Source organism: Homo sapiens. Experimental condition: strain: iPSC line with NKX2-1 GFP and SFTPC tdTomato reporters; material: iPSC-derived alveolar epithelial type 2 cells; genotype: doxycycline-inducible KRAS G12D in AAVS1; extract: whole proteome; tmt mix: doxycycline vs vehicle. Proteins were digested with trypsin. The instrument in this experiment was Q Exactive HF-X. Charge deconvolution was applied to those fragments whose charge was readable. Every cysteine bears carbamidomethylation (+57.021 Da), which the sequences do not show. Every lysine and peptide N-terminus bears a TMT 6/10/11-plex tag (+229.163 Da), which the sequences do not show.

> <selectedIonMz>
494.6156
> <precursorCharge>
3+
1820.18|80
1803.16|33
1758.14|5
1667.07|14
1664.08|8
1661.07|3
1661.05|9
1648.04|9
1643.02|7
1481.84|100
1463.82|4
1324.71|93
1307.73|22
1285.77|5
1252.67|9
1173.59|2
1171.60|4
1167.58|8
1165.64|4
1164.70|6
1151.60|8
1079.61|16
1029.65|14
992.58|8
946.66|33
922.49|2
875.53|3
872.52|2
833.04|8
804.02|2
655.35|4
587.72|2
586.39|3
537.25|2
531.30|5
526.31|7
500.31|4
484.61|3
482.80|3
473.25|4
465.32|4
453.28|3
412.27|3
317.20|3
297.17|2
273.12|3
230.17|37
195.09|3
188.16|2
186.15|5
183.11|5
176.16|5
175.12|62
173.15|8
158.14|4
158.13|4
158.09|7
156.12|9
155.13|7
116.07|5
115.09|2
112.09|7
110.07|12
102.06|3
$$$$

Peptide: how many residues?
10 residues in total.

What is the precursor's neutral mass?
First m/z − 1.00728, then × 3: 1480.825 Da.

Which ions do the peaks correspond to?
175.12 → y1
1165.64 → y9
317.20 → b1
453.28 → b5(2+)
992.58 → b6
1079.61 → b7
1307.73 → b9
158.09 → y1-NH3
273.12 → y2-NH3
531.30 → b7-H2O(2+)
1481.84 → p
112.09 → imm(R-NH3)
230.17 → intact tag

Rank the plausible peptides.
SSKGSSSLDR (prob. 98%)

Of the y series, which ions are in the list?
y1 and y9.